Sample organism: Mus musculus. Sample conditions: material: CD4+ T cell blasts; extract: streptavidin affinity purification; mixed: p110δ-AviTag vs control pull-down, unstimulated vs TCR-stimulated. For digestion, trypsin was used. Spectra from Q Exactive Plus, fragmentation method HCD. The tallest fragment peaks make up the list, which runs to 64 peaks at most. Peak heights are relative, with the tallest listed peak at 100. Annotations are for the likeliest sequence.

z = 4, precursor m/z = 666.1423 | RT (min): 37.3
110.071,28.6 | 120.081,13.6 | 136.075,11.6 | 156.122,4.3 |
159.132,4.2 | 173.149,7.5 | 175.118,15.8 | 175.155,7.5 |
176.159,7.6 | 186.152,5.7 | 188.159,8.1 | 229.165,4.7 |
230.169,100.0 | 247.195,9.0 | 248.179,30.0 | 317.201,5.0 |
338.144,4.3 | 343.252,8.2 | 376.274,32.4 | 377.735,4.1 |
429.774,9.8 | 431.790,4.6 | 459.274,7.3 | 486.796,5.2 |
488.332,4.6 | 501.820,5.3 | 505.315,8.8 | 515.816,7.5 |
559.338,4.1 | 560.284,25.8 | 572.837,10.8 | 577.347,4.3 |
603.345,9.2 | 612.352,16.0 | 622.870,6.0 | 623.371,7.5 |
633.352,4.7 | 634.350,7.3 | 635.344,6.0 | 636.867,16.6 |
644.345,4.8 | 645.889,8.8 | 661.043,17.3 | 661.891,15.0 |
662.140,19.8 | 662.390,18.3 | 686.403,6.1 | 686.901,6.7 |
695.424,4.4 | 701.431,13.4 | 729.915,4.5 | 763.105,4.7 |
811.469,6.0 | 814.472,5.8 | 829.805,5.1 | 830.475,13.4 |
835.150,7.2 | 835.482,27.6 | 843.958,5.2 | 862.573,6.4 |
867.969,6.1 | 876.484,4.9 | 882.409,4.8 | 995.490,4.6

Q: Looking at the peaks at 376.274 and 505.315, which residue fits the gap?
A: The separation is 129.041, consistent with glutamate (E) at residue mass 129.043.

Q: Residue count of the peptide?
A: The peptide has 15 residues.

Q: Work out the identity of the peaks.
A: {"376.274": "y1 +K[TMT6plex]", "505.315": "y2 +E", "862.573": "y3 +K[TMT6plex]", "431.790": "y3^2", "488.332": "y4^2 +I", "645.889": "y7^2 +SNN", "695.424": "y8^2 +V", "701.431": "y12^3", "317.201": "b1 +[TMT6plex]-S", "560.284": "b3 +QD", "459.274": "b4^2 +K[TMT6plex]", "515.816": "b5^2 +L", "572.837": "b6^2 +N", "636.867": "b7^2 +Q", "686.403": "b8^2 +V", "729.915": "b9^2 +S", "843.958": "b11^2 +NN", "661.891": "prec-17^4", "230.169": "whole tag", "662.140": "prec-17^4 M+1", "662.390": "prec-17^4 M+2", "686.901": "b8^2 M+1"}

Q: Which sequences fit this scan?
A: {"[TMT6plex]-SQDK[TMT6plex]LNQVSNNIK[TMT6plex]EK[TMT6plex]": "confident"}